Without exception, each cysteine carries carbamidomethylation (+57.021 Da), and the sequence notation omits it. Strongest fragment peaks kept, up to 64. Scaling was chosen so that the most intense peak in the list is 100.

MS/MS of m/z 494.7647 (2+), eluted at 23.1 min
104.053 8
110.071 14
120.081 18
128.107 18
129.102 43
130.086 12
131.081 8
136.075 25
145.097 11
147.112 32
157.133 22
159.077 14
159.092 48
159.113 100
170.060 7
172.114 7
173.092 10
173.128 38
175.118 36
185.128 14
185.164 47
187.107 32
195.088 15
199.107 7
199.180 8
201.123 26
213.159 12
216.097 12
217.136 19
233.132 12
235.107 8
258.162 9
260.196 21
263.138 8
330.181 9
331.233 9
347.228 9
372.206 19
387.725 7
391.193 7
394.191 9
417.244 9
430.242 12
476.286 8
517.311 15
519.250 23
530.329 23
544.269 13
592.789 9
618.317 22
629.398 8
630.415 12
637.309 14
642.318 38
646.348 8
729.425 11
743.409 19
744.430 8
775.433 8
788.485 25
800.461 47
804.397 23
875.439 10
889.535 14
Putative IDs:
1. LAWVQTDR	0.99
Monoisotopic mass: 987.5138 Da | Precursor mass error: +1.1 ppm | Matched intensity: 18% | Precursor neutral mass: 987.515 Da | Termini: one end was not made by the enzyme | Order not fixed by the main ion series: T6-D7
Interpreted peaks:
y1: 175.118
y3: 391.193
y4: 519.250
y5: 618.317
y6: 804.397
y7: 875.439
b2: 185.128
y6-NH3++: 394.191
a2: 157.133
immonium W: 159.092

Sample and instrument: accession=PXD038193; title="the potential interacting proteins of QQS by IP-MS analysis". Sample from Arabidopsis thaliana. Sample conditions: material: anthers; time: flower stage 12-15; genotype: QQS overexpression (35S:QQS-Flag); extract: anti-FLAG immunoprecipitation. The sample was digested using trypsin. How were the spectra acquired? On LTQ, using HCD.